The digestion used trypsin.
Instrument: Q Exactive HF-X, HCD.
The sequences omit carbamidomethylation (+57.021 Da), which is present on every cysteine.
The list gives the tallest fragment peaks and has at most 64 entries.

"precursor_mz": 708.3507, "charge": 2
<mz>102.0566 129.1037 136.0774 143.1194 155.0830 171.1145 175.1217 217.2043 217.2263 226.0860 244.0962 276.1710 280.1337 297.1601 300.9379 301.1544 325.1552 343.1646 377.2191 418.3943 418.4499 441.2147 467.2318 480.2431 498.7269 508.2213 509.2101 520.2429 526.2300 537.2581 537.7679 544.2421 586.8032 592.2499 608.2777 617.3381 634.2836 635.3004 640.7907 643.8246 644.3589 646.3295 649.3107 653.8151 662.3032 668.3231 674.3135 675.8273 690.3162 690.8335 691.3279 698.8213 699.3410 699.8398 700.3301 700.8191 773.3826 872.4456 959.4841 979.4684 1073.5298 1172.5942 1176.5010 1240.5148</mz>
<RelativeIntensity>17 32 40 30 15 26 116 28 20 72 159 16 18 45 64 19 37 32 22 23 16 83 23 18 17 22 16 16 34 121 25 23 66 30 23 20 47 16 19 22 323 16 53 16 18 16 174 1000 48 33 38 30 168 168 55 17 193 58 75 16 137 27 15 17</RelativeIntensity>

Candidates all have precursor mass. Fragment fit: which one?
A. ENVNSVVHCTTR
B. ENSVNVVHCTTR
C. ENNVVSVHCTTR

Answer: A

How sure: near certain, 99%
Fragment annotation:
mz,ion
102.0566,a1
175.1217,y1
226.0860,b2-H2O
244.0962,b2
276.1710,y2
301.1544,internal VNS
325.1552,b3-H2O
343.1646,b3
377.2191,y3
480.2431,y8^2
520.2429,b9^2
526.2300,b5-H2O
537.2581,y4
544.2421,b5
586.8032,y10^2
643.8246,y11^2
674.3135,y5
699.3410,precursor-H2O^2
699.8398,precursor-NH3^2
773.3826,y6
872.4456,y7
959.4841,y8
1073.5298,y9
1172.5942,y10